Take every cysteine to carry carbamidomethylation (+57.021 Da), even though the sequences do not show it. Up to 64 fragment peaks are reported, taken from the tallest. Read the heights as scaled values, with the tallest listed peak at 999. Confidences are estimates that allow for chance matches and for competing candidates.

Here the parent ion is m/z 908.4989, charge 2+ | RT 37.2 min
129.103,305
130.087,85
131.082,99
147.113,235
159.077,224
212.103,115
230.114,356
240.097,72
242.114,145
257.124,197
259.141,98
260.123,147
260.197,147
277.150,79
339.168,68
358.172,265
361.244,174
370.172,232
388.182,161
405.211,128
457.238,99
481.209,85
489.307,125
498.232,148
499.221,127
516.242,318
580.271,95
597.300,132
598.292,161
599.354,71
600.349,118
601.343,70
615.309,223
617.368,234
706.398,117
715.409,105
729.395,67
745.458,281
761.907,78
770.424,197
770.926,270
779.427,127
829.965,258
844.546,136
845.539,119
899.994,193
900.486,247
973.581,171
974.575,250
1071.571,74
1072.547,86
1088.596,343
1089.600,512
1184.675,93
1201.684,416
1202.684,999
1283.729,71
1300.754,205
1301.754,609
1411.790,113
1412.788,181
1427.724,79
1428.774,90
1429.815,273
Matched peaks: 147.113 y1+ +K, 260.197 y2+ +I, 361.244 y3+ +T, 489.307 y4+ +Q, 617.368 y5+ +Q, 745.458 y6+ +K, 973.581 y8+ +EV, 1088.596 y9+ +D, 1201.684 y10+ +L, 601.343 y10++, 1300.754 y11+ +V, 159.077 b2+ +SA, 260.123 b3+ +T, 388.182 b4+ +Q, 516.242 b5+ +Q, 615.309 b6+ +V, 129.103 y1-H2O+, 130.087 y1-NH3+, 599.354 y5-H2O+, 1071.571 y9-NH3+, 1283.729 y11-NH3+, 1411.790 y12-NH3+, 706.398 y12-NH3++, 770.424 y13-NH3++, 242.114 b3-H2O+, 370.172 b4-H2O+, 498.232 b5-H2O+, 499.221 b5-NH3+, 597.300 b6-H2O+, 598.292 b6-NH3+, 131.082 a2+, 899.994 p-NH3++, 212.103 int TQ-H2O, 230.114 int TQ, 257.124 int QQ, 358.172 int TQQ, 457.238 int TQQV, 770.926 y13-NH3++ 13C, 1412.788 y12-NH3+ 13C
Possible peptides:
1. SATQQVLDEVKQQTIK: 99%
Monoisotopic mass: 1814.9738 Da
Matched intensity: 60%
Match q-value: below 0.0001
Measured neutral mass: 1814.983 Da
Stretches of unproven order: S1-A2, E9-V10

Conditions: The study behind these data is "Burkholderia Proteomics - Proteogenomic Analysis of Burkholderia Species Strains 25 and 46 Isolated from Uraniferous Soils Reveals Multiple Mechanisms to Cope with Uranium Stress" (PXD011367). The sample was sourced from Burkholderia sp. H5.7(2011). The sample: strain: SRS-46; genome: SAMN08567954; material: cells; treatment: untreated (no uranium); dose: 0 µM uranium; time: 1 day; medium: 4 M medium with 0.04% yeast extract. enzyme=trypsin. Instrument: Q Exactive.